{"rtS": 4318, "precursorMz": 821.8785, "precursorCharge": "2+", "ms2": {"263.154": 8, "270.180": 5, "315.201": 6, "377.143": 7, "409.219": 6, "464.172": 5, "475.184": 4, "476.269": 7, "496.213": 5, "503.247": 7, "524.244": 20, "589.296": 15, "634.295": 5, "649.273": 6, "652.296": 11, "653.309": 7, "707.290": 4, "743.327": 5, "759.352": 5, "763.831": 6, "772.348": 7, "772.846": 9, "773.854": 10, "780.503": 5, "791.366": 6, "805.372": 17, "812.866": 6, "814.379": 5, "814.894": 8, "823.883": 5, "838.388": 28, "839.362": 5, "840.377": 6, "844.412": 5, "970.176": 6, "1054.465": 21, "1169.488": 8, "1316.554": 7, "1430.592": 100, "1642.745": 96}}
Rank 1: VLGGFN[Deamidated]SEWQDFSR (very strong, 99%)
Chemical formula: C74H103N19O24
Theoretical neutral mass: 1641.7423 Da
Mass error: +0.1 ppm
Matched intensity: 75%
Neutral mass: 1641.742 Da
Order not shown by the fragments: S7-E8, F12-R14
Identified fragments: 409.219 is y3, 524.244 is y4, 652.296 is y5, 838.388 is y6, 1054.465 is y8, 1169.488 is y9, 1316.554 is y10, 1430.592 is y12, 772.348 is y13^2+, 270.180 is b3, 589.296 is b6, 805.372 is b8, 634.295 is y5-18, 707.290 is y12-17^2+, 763.831 is y13-17^2+, 812.866 is parent-18^2+, 1642.745 is parent, 377.143 is GGFN[Deamidated] internal, 772.846 is y13^2+ isotope

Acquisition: The sample under study is from Flavobacterium johnsoniae. Experimental condition: medium: CYE medium. Digestion protease: trypsin. Which instrument? timsTOF Pro.